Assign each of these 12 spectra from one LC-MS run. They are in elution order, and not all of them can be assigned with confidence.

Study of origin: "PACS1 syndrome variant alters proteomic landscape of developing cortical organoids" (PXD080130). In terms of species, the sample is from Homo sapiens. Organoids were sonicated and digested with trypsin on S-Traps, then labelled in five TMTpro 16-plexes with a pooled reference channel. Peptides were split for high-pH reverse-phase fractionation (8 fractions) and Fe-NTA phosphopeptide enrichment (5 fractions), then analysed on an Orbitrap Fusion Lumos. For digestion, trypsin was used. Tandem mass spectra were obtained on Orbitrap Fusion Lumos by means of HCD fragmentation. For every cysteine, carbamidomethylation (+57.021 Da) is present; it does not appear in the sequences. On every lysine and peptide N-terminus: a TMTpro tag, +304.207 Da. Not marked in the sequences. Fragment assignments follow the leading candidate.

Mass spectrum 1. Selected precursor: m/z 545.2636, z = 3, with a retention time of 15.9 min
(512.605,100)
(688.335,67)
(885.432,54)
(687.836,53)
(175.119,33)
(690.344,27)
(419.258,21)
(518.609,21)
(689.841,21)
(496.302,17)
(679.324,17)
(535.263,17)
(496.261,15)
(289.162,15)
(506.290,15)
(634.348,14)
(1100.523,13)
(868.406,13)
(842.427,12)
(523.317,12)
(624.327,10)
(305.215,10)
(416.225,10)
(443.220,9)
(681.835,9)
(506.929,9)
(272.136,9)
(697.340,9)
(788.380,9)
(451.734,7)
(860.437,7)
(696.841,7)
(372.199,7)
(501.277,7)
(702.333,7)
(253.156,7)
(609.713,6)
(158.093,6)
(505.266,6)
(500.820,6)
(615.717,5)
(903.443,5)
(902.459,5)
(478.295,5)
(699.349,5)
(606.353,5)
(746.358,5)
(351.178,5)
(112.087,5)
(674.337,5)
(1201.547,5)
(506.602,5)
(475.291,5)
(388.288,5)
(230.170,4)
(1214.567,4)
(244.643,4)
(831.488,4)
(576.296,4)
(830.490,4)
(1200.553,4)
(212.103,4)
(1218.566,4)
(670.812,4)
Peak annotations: 112.087 immonium R-NH3; 158.093 y1-NH3; 175.119 y1; 272.136 y2-NH3; 289.162 y2; 305.215 cleaved tag; 372.199 y3-H3PO4; 419.258 b1; 451.734 y7-H3PO4(2+); 478.295 a2; 496.261 int. QPNR; 501.277 b6(2+); 506.290 b2; 512.605 prec-H3PO4(3+); 535.263 y4-H3PO4; 606.353 a3; 624.327 b8-H3PO4(2+); 634.348 b3; 902.459 y7-H3PO4
Likeliest peptide: NSQPNRYT[Phospho]NR 99%
Theoretical neutral mass: 1632.7694 Da | Cleavages seen: 6 of 9 | From protein: Cyclin-dependent kinase 9 (CDK9, P50750) | Protein's organism: Homo sapiens | Residues the ladder does not order: P4-R6, Y7-T8

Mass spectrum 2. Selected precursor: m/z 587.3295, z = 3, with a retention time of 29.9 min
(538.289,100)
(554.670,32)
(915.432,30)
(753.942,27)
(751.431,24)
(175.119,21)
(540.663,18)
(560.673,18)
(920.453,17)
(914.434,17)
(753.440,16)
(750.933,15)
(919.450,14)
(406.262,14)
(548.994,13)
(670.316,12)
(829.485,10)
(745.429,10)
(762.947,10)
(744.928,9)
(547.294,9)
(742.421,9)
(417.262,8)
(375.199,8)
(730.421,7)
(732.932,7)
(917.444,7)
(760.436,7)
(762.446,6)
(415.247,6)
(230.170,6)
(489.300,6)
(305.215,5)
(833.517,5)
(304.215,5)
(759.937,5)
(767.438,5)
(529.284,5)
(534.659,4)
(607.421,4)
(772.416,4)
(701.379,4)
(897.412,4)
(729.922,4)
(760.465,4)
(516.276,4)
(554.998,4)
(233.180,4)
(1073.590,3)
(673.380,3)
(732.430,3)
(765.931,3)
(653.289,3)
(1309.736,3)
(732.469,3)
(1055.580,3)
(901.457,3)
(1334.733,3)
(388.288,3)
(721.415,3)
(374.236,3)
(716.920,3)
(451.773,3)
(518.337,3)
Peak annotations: 175.119 y1; 304.215 y2(2+); 305.215 cleaved tag; 415.247 b5-H3PO4(2+); 417.262 y4(2+); 451.773 y5-H3PO4(2+); 518.337 b2; 554.670 prec-H3PO4(3+); 607.421 y2; 732.469 a4; 760.465 b4; 829.485 b5-H3PO4; 833.517 y4; 1055.580 b7-H3PO4
Likeliest peptide: GRIES[Phospho]PEKR 99%
Theoretical neutral mass: 1758.9639 Da | Cleavages seen: 5 of 8 | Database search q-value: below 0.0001 | From protein: SLIT-ROBO Rho GTPase-activating protein 3 (SRGAP3, O43295) | Protein's organism: Homo sapiens | Residues the ladder does not order: G1-R2, I3-E4, P6-E7

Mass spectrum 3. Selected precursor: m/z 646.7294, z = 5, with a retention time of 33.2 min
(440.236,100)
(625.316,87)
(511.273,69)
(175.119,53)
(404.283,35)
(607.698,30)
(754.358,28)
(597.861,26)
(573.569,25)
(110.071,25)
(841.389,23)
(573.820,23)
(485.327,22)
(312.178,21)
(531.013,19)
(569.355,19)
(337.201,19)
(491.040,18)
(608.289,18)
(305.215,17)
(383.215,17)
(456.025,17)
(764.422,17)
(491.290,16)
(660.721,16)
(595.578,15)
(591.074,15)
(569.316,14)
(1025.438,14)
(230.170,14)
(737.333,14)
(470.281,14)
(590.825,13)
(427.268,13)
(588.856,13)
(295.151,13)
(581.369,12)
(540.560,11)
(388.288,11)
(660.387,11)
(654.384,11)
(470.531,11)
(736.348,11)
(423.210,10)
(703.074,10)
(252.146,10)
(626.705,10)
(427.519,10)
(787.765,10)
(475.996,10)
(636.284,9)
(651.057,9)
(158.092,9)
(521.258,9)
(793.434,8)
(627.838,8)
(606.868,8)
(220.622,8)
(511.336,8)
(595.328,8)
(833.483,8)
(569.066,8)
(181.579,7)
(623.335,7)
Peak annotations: 110.071 immonium H; 158.092 y1-NH3; 175.119 y1; 220.622 y4(2+); 295.151 y2-NH3; 305.215 cleaved tag; 312.178 y2; 383.215 y3; 423.210 y4-NH3; 440.236 y4; 485.327 b5(3+); 511.273 y5; 511.336 b4(2+); 531.013 b6(3+); 569.355 b7(3+); 607.698 b8(3+); 608.289 y6-NH3; 625.316 y6; 626.705 b9(3+); 660.387 b10(3+); 660.721 b10(3+) M+1; 703.074 b11(3+); 736.348 y7-H2O; 737.333 y7-NH3; 754.358 y7; 841.389 y8; 1025.438 y10-H3PO4
Likeliest peptide: LKGNKHDDGTQS[Phospho]DSENAGAHR 90%; LKGNKHDDGT[Phospho]QSDSENAGAHR 10%
Theoretical neutral mass: 3228.6095 Da | Cleavages seen: 16 of 20 | From protein: Centrosomal protein of 170 kDa (CEP170, Q5SW79) | Protein's organism: Homo sapiens | Residues the ladder does not order: L1-N4, S12-D13

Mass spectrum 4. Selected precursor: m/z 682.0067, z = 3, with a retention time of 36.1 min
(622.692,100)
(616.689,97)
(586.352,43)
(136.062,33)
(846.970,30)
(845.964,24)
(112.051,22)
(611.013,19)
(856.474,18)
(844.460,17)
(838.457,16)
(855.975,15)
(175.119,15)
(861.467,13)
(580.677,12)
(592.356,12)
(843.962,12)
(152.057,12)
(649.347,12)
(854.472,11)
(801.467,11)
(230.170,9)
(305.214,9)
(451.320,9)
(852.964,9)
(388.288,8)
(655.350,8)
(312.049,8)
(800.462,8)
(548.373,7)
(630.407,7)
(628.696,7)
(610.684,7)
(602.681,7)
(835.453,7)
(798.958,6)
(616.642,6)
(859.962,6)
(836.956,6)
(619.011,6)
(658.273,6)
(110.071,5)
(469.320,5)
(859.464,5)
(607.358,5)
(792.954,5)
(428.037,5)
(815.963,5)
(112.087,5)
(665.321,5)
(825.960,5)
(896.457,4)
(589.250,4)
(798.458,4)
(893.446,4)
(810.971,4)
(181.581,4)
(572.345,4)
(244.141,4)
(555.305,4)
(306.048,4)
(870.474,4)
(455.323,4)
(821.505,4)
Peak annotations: 112.087 immonium R-NH3; 175.119 y1; 244.141 y2-H3PO4; 305.214 cleaved tag; 469.320 b3(2+); 589.250 y5-H3PO4; 630.407 b6-H3PO4(2+); 649.347 prec-H3PO4(3+)
Likeliest peptide: SKIPRS[Phospho]QGCS[Phospho]R 80%; S[Phospho]KIPRSQGCS[Phospho]R 5%

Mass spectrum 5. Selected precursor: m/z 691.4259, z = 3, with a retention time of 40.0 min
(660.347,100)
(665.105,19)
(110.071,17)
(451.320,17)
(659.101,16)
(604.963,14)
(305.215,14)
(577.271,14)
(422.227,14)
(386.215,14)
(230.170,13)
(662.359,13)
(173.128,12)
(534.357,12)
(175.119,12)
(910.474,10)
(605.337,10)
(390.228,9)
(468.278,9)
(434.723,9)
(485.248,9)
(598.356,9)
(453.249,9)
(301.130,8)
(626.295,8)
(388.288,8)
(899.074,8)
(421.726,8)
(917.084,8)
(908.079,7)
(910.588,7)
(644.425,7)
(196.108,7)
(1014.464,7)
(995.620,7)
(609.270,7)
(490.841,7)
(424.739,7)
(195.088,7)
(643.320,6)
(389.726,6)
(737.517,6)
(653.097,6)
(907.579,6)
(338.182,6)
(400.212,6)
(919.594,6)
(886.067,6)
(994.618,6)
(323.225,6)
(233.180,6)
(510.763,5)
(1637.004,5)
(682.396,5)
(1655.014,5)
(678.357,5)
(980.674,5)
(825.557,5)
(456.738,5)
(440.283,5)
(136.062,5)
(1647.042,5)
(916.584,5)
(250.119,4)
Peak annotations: 305.215 cleaved tag; 451.320 y1; 490.841 y3(2+); 534.357 y4(2+); 737.517 b1; 907.579 b3-H3PO4; 980.674 y3; 994.618 b4-H3PO4; 995.620 b4-H3PO4 M+1
Likeliest peptide: KS[Phospho]TSPKK 40%; KST[Phospho]SPKK 25%; KSTS[Phospho]PKK 20%
From protein: Stromal membrane-associated protein 1 (SMAP1, Q8IYB5) | Protein's organism: Homo sapiens

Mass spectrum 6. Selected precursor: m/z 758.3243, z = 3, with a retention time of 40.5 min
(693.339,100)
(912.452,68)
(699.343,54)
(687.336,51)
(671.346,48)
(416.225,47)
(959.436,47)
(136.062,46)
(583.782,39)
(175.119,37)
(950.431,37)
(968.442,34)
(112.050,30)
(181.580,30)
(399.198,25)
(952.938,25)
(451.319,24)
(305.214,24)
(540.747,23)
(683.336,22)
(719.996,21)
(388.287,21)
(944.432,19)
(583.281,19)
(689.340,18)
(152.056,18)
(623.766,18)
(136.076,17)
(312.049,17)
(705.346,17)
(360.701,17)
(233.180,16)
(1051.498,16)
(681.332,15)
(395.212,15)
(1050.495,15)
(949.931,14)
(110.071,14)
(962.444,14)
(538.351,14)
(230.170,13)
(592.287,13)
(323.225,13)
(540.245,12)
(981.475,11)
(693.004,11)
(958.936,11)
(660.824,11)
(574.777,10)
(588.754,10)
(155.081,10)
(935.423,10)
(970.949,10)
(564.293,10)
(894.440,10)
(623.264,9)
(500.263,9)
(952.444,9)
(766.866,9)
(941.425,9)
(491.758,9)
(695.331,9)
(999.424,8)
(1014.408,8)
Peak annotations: 136.076 immonium Y; 175.119 y1; 305.214 cleaved tag; 360.701 b4(2+); 395.212 b5-H3PO4(2+); 399.198 y4-NH3; 416.225 y4; 564.293 b3; 588.754 b8-H2O(2+); 671.346 y7; 894.440 y10-H2O; 912.452 y10; 981.475 y11-H3PO4
Likeliest peptide: SGDRS[Phospho]GYSS[Phospho]PGSPGTPGSR 35%; SGDRS[Phospho]GYS[Phospho]SPGSPGTPGSR 25%; SGDRS[Phospho]GY[Phospho]SSPGSPGTPGSR 15%; SGDRSGYS[Phospho]S[Phospho]PGSPGTPGSR 5%; another sequence or form 20%
From protein: Microtubule-associated protein tau (MAPT, P10636) | Protein's organism: Homo sapiens

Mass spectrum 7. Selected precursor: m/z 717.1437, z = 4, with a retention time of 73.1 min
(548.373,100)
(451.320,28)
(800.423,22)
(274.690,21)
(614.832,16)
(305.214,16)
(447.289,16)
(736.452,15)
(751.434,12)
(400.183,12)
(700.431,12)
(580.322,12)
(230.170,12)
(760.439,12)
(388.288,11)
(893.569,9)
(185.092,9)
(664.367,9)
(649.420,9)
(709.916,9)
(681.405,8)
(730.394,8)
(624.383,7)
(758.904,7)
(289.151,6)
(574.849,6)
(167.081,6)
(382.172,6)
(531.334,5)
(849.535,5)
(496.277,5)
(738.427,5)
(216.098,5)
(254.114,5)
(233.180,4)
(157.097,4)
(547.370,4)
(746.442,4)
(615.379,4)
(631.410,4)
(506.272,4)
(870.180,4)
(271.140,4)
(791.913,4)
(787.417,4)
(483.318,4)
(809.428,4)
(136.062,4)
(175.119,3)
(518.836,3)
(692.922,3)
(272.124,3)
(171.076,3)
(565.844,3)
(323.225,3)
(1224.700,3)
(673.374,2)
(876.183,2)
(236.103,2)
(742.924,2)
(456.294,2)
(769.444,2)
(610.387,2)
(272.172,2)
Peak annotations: 157.097 int. PS-CO; 167.081 int. PS-H2O; 185.092 int. PS; 216.098 int. SQ; 254.114 int. PSS-H2O; 271.140 int. VNG; 272.124 int. PSS; 274.690 y2(2+); 305.214 cleaved tag; 400.183 int. PSSQ; 447.289 b3-H3PO4(2+); 451.320 y1; 496.277 b3(2+); 531.334 b5-H3PO4(2+); 548.373 y2; 574.849 b6-H3PO4(2+); 580.322 b5(2+); 614.832 b6-H2O(2+); 624.383 b7-H3PO4(2+); 631.410 y3-H2O; 649.420 y3; 664.367 b7-H2O(2+); 673.374 b7(2+); 681.405 b8-H3PO4(2+); 709.916 b9-H3PO4(2+); 730.394 b8(2+); 736.452 y4; 758.904 b9(2+); 760.439 b10-H3PO4(2+); 800.423 b10-H2O(2+); 809.428 b10(2+); 849.535 y5; 893.569 b3-H3PO4
Likeliest peptide: SKS[Phospho]PASVNGTPSSQLSTPK 85%; S[Phospho]KSPASVNGTPSSQLSTPK 15%
Theoretical neutral mass: 2864.5466 Da | Cleavages seen: 11 of 18 | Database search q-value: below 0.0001 | From protein: Serine/threonine-protein kinase DCLK2 (DCLK2, Q8N568) | Protein's organism: Homo sapiens | Residues the ladder does not order: S1-S3, P4-A5, S6-V7, P11-Q14

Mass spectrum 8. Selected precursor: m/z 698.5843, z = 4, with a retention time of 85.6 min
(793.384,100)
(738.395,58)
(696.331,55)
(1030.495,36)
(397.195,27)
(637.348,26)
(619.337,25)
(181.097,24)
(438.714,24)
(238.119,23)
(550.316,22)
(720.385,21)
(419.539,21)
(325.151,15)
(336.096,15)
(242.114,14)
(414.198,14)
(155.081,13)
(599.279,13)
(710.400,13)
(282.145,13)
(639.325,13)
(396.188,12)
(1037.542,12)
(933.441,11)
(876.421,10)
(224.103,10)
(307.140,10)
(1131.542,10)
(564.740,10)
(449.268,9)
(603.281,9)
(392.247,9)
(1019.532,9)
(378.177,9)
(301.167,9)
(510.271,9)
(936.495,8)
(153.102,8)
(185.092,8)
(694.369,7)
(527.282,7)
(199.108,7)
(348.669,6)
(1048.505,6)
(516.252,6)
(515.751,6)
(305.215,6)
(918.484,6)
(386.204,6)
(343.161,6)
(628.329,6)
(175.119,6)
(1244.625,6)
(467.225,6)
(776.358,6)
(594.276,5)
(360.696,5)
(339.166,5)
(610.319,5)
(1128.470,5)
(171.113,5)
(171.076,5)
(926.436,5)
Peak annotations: 175.119 y1; 224.103 int. PGS-H2O; 242.114 int. PGS; 305.215 cleaved tag; 348.669 y6(2+); 397.195 y7(2+); 610.319 y11(2+); 696.331 y6; 776.358 y7-NH3; 793.384 y7; 1048.505 b15(2+)
Likeliest peptide: FMTTAMY[Phospho]DAREAIIPGSVYDR 45%; FMT[Phospho]TAMYDAREAIIPGSVYDR 25%; FMTT[Phospho]AMYDAREAIIPGSVYDR 15%
From protein: Regulator of nonsense transcripts 1 (UPF1, Q92900) | Protein's organism: Homo sapiens

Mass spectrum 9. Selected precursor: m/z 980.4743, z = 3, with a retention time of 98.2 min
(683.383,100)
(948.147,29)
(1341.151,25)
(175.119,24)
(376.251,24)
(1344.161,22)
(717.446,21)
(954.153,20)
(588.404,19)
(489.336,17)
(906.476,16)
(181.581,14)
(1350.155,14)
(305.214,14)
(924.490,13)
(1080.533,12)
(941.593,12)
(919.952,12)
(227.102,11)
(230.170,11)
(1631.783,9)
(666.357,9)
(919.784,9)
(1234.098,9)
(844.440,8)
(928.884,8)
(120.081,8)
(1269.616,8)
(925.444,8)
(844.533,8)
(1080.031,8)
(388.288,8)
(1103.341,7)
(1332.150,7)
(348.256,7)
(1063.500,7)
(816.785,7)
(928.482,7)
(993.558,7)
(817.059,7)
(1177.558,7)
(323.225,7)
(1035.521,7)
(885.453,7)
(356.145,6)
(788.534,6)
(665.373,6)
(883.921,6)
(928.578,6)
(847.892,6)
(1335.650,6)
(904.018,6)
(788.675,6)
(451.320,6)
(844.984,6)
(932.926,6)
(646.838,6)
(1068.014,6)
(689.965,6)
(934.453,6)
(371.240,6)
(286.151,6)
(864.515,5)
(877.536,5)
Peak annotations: 120.081 immonium F; 175.119 y1; 227.102 int. PE; 286.151 y2-NH3; 305.214 cleaved tag; 348.256 a1; 356.145 int. PEE; 376.251 b1; 489.336 b2; 588.404 b3; 646.838 y12-H3PO4(2+); 665.373 y6-H2O; 666.357 y6-NH3; 683.383 y6; 717.446 b4; 864.515 b5; 906.476 y9-H3PO4; 993.558 b6; 1035.521 y10-H3PO4; 1080.031 b17-H3PO4(2+); 1080.533 b17-H3PO4(2+) M+1
Likeliest peptide: ALVEFESNPEETREPGS[Phospho]PPSVQR 90%; ALVEFESNPEET[Phospho]REPGSPPSVQR 5%
Theoretical neutral mass: 2938.4034 Da | Cleavages seen: 8 of 22 | From protein: Coiled-coil domain-containing protein 86 (CCDC86, Q9H6F5) | Protein's organism: Homo sapiens | Residues the ladder does not order: S7-S17, P18-Q22

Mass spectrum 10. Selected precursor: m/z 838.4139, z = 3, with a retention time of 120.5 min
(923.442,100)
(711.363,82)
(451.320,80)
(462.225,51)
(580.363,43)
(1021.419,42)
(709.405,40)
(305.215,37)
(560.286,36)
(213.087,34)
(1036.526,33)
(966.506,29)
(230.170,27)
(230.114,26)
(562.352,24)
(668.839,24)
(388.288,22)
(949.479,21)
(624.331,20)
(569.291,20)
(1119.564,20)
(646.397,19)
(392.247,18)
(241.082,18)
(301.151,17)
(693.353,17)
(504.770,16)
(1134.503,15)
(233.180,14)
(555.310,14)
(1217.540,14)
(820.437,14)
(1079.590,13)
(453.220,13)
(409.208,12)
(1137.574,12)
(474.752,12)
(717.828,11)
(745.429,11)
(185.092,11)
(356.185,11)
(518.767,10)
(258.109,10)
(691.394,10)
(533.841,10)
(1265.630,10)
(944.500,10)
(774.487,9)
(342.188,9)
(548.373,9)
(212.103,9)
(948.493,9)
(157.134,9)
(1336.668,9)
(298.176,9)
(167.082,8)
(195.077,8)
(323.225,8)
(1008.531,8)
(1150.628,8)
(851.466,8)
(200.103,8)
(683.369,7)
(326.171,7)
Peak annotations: 185.092 int. PD-CO; 200.103 int. QA; 212.103 int. TQ-H2O; 213.087 int. PD; 230.114 int. TQ; 258.109 int. QE; 301.151 int. TQA; 305.215 cleaved tag; 326.171 int. PDI; 392.247 b1; 451.320 y1; 474.752 y5-H2O(2+); 555.310 b2; 562.352 y2-H2O; 580.363 y2; 624.331 b3-H2O; 691.394 y3-H2O; 709.405 y3; 711.363 b4-H3PO4; 820.437 y4-H2O; 923.442 b6-H3PO4; 948.493 y5-H2O; 949.479 y5-NH3; 966.506 y5; 1021.419 b6; 1036.526 b7-H3PO4; 1079.590 y6; 1134.503 b7; 1137.574 b8-H3PO4; 1150.628 y7; 1217.540 b8-H2O; 1265.630 b9-H3PO4; 1336.668 b10-H3PO4
Likeliest peptide: SYSS[Phospho]PDITQAIQEEEK 55%; SYS[Phospho]SPDITQAIQEEEK 45%
From protein: Ubiquitin carboxyl-terminal hydrolase 8 (USP8, P40818) | Protein's organism: Homo sapiens

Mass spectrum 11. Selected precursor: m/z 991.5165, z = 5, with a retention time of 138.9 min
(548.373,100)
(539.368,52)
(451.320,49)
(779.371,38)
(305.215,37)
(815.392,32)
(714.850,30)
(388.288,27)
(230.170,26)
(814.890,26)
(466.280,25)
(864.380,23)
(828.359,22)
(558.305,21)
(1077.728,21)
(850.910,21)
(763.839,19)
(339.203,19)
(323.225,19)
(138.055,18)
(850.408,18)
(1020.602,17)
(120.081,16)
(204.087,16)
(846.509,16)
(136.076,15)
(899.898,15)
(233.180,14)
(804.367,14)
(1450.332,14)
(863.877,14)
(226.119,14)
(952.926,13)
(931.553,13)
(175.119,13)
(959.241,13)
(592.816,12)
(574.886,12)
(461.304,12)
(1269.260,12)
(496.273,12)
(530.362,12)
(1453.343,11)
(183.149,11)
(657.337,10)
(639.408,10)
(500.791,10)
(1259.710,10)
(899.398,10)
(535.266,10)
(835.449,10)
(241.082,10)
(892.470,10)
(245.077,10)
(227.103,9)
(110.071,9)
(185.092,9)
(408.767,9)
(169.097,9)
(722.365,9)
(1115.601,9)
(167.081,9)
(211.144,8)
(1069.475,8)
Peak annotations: 305.215 cleaved tag; 339.203 int. PLQ; 408.767 b4(2+); 451.320 y1; 466.280 b5(2+); 500.791 b6-H3PO4(2+); 530.362 y2-H2O; 539.368 y4(2+); 548.373 y2; 558.305 b7-H3PO4(2+); 574.886 y5(2+); 639.408 y6(2+); 763.839 b10-H3PO4(2+); 828.359 b11-H3PO4(2+); 863.877 b12-H3PO4(2+); 864.380 b12-H3PO4(2+) M+1; 899.398 b13-H3PO4(2+); 899.898 b13-H3PO4(2+) M+1; 931.553 b5; 1077.728 y4; 1115.601 b7-H3PO4; 1269.260 b31(3+)
Likeliest peptide: RLLEDS[Phospho]DS[Phospho]EDEAAPSPLQPALRPNPTAILDEAPKPK 90%
Theoretical neutral mass: 4952.5395 Da | Cleavages seen: 7 of 35 | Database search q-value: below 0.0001 | From protein: Splicing factor YJU2 (YJU2, Q9BW85) | Protein's organism: Homo sapiens | Residues the ladder does not order: R1-E4, S6-D30, P33-K34

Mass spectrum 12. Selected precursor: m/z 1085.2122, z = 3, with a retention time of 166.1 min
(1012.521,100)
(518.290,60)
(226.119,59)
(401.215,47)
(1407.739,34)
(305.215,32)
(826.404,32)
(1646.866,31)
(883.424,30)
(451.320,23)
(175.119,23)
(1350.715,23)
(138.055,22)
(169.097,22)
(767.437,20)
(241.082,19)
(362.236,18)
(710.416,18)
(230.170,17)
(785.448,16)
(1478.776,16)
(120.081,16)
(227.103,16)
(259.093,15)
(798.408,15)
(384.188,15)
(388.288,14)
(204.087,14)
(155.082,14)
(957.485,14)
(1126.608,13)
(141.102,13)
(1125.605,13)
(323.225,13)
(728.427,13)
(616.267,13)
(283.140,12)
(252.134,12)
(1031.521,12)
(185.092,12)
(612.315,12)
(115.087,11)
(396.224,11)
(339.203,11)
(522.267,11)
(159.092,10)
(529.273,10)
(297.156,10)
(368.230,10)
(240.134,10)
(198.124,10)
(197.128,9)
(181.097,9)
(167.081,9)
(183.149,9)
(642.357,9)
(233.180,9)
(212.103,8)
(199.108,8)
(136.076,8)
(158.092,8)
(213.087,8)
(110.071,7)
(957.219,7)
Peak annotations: 141.102 int. PA-CO; 155.082 int. GP; 158.092 y1-NH3; 159.092 immonium W; 167.081 int. PS-H2O; 169.097 int. PA; 175.119 y1; 185.092 int. PS; 198.124 int. PQ-CO; 199.108 int. EP-CO; 226.119 int. PQ; 227.103 int. EP; 240.134 int. PAA; 241.082 int. EE-H2O; 259.093 int. EE; 283.140 int. GPQ; 297.156 int. PAAG; 305.215 cleaved tag; 339.203 int. PQL; 362.236 b1; 384.188 y3-NH3; 396.224 int. GPQL; 401.215 y3; 518.290 b3-H3PO4; 522.267 int. PAAGPQ; 529.273 y4; 612.315 int. PSWLQ; 616.267 b3; 642.357 y5; 728.427 b5-H3PO4; 785.448 b6-H3PO4; 798.408 a5; 826.404 b5; 883.424 b6; 1012.521 y8; 1125.605 y9; 1126.608 y9 M+1; 1350.715 y11; 1407.739 y12; 1478.776 y13; 1646.866 y15
Likeliest peptide: GSS[Phospho]PLGPAGLGAEEPAAGPQLPSWLQPER 80%; GS[Phospho]SPLGPAGLGAEEPAAGPQLPSWLQPER 20%
From protein: Protein Mis18-beta (OIP5, O43482) | Protein's organism: Homo sapiens